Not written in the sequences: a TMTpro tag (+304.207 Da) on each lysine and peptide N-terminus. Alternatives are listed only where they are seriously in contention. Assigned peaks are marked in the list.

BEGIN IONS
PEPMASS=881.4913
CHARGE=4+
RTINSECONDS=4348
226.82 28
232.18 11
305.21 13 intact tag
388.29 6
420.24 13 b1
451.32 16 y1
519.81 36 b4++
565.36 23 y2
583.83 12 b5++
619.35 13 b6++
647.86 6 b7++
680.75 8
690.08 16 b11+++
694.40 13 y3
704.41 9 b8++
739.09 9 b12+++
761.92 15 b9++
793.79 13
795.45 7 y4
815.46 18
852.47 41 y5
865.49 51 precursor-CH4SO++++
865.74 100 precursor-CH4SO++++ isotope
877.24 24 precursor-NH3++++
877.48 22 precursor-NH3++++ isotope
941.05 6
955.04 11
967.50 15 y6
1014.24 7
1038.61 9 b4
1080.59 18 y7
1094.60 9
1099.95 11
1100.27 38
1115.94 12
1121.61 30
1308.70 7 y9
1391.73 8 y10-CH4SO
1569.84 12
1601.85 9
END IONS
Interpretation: DAKDQAGIDKIM(ox)IDLDGTENK - 99%
Modifications: oxidation on M12
Calculated mass: 3521.9393 Da
Error: -0.9 ppm
Intensity explained: 68%
Bonds covered: 16 of 20
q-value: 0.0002

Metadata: Proteins were digested with trypsin. Spectrometer: Orbitrap Fusion Lumos.